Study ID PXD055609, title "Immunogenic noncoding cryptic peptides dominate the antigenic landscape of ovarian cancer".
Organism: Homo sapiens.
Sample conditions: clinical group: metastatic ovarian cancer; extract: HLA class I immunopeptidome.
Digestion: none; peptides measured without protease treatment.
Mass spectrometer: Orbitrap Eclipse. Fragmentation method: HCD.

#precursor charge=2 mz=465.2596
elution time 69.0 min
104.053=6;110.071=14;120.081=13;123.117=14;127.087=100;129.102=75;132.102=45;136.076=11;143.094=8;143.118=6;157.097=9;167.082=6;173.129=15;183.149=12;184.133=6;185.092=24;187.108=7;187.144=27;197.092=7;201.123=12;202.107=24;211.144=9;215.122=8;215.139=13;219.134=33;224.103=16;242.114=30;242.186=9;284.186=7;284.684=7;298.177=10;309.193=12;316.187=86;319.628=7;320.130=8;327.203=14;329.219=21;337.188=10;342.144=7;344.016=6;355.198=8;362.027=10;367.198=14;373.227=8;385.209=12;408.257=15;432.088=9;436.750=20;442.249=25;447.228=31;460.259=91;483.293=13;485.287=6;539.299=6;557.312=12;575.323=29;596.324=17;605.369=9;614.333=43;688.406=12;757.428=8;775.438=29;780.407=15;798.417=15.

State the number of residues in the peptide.
9 residues in total.

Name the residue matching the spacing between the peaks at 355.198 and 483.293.
A difference of 128.095 is observed; it matches lysine (K), residue mass 128.095.

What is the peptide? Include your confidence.
GPSLKMPSL (99%)

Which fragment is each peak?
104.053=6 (imm(M));110.071=14 (unassigned);120.081=13 (unassigned);123.117=14 (unassigned);127.087=100 (a2);129.102=75 (unassigned);132.102=45 (y1);136.076=11 (unassigned);143.094=8 (unassigned);143.118=6 (unassigned);157.097=9 (PS-CO internal);167.082=6 (PS-H2O internal);173.129=15 (unassigned);183.149=12 (unassigned);184.133=6 (unassigned);185.092=24 (PS internal);187.108=7 (unassigned);187.144=27 (unassigned);197.092=7 (unassigned);201.123=12 (y2-H2O);202.107=24 (unassigned);211.144=9 (unassigned);215.122=8 (unassigned);215.139=13 (unassigned);219.134=33 (y2);224.103=16 (b3-H2O);242.114=30 (b3);242.186=9 (LK internal);284.186=7 (unassigned);284.684=7 (unassigned);298.177=10 (y3-H2O);309.193=12 (unassigned);316.187=86 (y3);319.628=7 (unassigned);320.130=8 (unassigned);327.203=14 (a4);329.219=21 (SLK internal);337.188=10 (b4-H2O);342.144=7 (unassigned);344.016=6 (unassigned);355.198=8 (b4);362.027=10 (unassigned);367.198=14 (unassigned);373.227=8 (LKM internal);385.209=12 (unassigned);408.257=15 (unassigned);432.088=9 (unassigned);436.750=20 (y8²⁺);442.249=25 (unassigned);447.228=31 (y4);460.259=91 (SLKM internal);483.293=13 (b5);485.287=6 (unassigned);539.299=6 (unassigned);557.312=12 (y5-H2O);575.323=29 (y5);596.324=17 (b6-H2O);605.369=9 (unassigned);614.333=43 (b6);688.406=12 (y6);757.428=8 (y7-H2O);775.438=29 (y7);780.407=15 (b8-H2O);798.417=15 (b8).

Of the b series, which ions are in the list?
b3, b4, b5, b6 and b8.

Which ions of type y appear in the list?
y1, y2, y3, y4, y5, y6, y7 and y8.